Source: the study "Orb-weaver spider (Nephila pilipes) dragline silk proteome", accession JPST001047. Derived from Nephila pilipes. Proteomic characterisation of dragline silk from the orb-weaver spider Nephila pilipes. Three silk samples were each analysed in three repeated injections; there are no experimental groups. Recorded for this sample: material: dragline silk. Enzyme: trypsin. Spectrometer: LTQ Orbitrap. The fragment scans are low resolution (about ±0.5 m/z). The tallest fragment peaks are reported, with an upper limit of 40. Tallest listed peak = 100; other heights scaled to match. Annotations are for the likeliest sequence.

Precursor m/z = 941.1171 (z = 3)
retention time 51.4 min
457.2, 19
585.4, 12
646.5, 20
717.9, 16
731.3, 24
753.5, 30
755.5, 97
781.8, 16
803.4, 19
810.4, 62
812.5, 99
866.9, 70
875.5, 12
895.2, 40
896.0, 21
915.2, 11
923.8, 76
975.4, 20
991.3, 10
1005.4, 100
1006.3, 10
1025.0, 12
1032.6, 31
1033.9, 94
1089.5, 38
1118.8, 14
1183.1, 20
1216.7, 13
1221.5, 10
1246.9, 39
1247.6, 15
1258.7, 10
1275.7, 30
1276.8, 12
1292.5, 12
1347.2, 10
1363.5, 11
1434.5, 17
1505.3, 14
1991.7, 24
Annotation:
- 457.2: y4
- 585.4: y5 +Q
- 755.5: y7 +P[Oxidation]G
- 812.5: y8 +G
- 975.4: y9 +Y
- 1032.6: y10 +G
- 1089.5: y11 +G
- 1221.5: b16
- 1292.5: b17 +A
- 646.5: b17++
- 1363.5: b18 +A
- 1434.5: b19 +A
- 717.9: b19++
- 753.5: b20++ +A
- 781.8: b21++ +G
- 810.4: b22++ +G
- 866.9: b23++ +L
- 895.2: b24++ +G
- 923.8: b25++ +G
- 1005.4: b26++ +Y
- 1033.9: b27++ +G
- 1118.8: b29++ +P[Oxidation]G
- 1183.1: b30++ +Q
- 1246.9: b31++ +Q
- 1275.7: b32++ +G
- 915.2: b25-H2O++
- 1025.0: b27-H2O++
Peptide candidates:
1) GPGQQGPGGSGGAAAAAAAAGGLGGYGP[Oxidation]GQQGPR (0.40)
2) none of these (0.60)
Observed mass: 2820.329 Da